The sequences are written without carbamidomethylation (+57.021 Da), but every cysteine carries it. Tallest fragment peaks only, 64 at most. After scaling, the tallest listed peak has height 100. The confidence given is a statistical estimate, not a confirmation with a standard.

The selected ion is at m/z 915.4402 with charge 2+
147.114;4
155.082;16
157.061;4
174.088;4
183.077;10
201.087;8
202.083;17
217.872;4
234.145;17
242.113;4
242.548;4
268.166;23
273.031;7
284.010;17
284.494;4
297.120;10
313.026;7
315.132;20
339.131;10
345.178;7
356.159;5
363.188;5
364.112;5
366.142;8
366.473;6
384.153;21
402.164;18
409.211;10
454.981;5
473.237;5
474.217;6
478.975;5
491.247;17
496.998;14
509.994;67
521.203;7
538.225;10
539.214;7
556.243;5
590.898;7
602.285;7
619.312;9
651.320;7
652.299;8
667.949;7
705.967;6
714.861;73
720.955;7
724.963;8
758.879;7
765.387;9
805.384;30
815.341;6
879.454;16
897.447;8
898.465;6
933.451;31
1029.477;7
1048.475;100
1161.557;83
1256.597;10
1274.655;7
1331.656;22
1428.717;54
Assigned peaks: 147.11 y1 +K | 234.15 y2 +S | 363.19 y3 +E | 491.25 y4 +Q | 619.31 y5 +Q | 805.38 y6 +W | 933.45 y7 +Q | 1048.48 y8 +N(deam) | 1161.56 y9 +I | 1274.66 y10 +I | 1331.66 y11 +G | 1428.72 y12 +P | 714.86 y12 2+ | 201.09 b2 +EA | 315.13 b3 +N | 402.16 b4 +S | 556.24 b6 +PG | 897.45 b9 +IIN(deam) | 345.18 y3-H2O | 473.24 y4-H2O | 474.22 y4-NH3 | 602.29 y5-NH3 | 183.08 b2-H2O | 297.12 b3-H2O | 384.15 b4-H2O | 538.23 b6-H2O | 539.21 b6-NH3 | 651.32 b7-H2O | 652.30 b7-NH3 | 765.39 b8-NH3 | 155.08 internal-PG | 174.09 internal-NS-CO | 202.08 internal-NS | 242.11 internal-SPG | 268.17 internal-PGI | 356.16 internal-NSPG
Interpretation: EANSPGIIN(deam)QWQQESK (0.98)
Modified residues: deamidation on N9
Elemental formula: C78H120N22O29
Theoretical neutral mass: 1828.8592 Da
Mass error: +3.7 ppm
Share of listed intensity explained: 72%
Bonds covered: 14 of 15
Species: Homo sapiens
Observed mass: 1828.866 Da

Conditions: The sample derives from Homo sapiens. Digestion protease: trypsin. Fragmentation = HCD.